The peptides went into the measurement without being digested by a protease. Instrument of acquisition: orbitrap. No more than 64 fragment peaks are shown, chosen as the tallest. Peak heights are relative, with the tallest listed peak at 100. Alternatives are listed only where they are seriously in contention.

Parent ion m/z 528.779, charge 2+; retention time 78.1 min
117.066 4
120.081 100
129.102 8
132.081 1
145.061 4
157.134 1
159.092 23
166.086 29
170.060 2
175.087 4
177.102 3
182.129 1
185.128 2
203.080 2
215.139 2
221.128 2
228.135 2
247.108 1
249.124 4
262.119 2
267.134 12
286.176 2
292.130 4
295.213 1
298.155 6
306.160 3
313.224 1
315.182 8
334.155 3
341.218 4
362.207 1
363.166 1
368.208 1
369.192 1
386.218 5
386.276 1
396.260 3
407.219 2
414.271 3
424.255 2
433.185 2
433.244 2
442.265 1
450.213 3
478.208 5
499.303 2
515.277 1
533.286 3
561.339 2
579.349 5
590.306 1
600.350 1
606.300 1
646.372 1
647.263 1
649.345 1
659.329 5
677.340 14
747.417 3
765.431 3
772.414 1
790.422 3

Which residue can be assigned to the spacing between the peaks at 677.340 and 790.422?
Between the peaks lies a gap of 113.082, matching leucine or isoleucine (L/I), for which the residue mass is 113.084.

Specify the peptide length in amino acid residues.
9 residues long.

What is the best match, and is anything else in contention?
SGFWKALTF
Confidence: 0.99

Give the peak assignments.
imm(F) (120.081); y1+ (166.086); imm(W) (159.092); b6+ (677.340); y2+ (267.134); int. WK (315.182); b6-H2O+ (659.329); int. WKA (386.218); y5+ (579.349); b4+ (478.208); a2+ (117.066); b2+ (145.061); y2-H2O+ (249.124); b3+ (292.130); int. KALT (414.271); int. FW (334.155); a4+ (450.213); y6+ (765.431); int. FWKA (533.286); int. FW-CO (306.160); b7+ (790.422); y6-H2O+ (747.417); int. AL (185.128); int. WKAL (499.303); int. ALT (286.176); int. LT (215.139); y4-H2O+ (433.244); y5-H2O+ (561.339); int. KAL (313.224); a6+ (649.345); int. AL-CO (157.134); b5+ (606.300); y3-H2O+ (362.207); b7-H2O+ (772.414)

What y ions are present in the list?
y1, y2, y5 and y6.